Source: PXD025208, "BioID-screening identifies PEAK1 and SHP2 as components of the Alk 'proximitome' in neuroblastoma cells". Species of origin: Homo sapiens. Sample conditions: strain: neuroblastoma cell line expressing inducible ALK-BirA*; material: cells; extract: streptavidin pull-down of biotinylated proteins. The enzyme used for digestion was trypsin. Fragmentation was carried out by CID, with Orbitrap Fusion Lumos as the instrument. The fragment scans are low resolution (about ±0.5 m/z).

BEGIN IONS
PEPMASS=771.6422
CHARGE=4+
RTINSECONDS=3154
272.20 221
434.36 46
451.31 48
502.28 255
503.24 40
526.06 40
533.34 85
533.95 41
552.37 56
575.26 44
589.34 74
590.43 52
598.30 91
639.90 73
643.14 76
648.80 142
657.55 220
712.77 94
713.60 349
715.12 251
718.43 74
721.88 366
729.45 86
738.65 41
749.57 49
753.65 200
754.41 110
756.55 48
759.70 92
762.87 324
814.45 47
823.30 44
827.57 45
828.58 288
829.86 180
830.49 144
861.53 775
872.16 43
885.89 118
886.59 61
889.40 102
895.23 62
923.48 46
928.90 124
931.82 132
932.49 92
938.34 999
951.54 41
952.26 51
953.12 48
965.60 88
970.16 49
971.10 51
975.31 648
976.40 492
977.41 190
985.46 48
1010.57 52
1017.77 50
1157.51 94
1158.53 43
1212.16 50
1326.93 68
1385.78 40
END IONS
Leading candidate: [+304.2071]-LK[+304.2071]AEEMDTEDRPEASGVDTEPR - 99%
Modified residues: a TMTpro tag on the N-terminus and a TMTpro tag on K2
Elemental formula: C116[13C]14H213N31[15N]4O48S
Calculated monoisotopic mass: 3082.5374 Da
Error: +0.7 ppm
Share of listed intensity explained: 50%
Protein match: EH domain-binding protein 1-like protein 1 (EHBP1L1, Q8N3D4)
Residues: 376-397
Organism: Homo sapiens
Observed mass: 3082.540 Da
Peak identities:
  272.20 y2
  502.28 y4
  503.24 y4 iso1
  526.06 b4++
  648.80 y12-NH3++ or y12-H2O++
  657.55 y12++
  713.60 b7++
  715.12 y13++
  721.88 y19+++
  828.58 b9++
  829.86 y15++
  861.53 b18+++
  885.89 b10++
  889.40 y21+++ or b19-H2O+++
  938.34 b20+++
  1017.77 y18++
  1157.51 y11
  1158.53 y11 iso1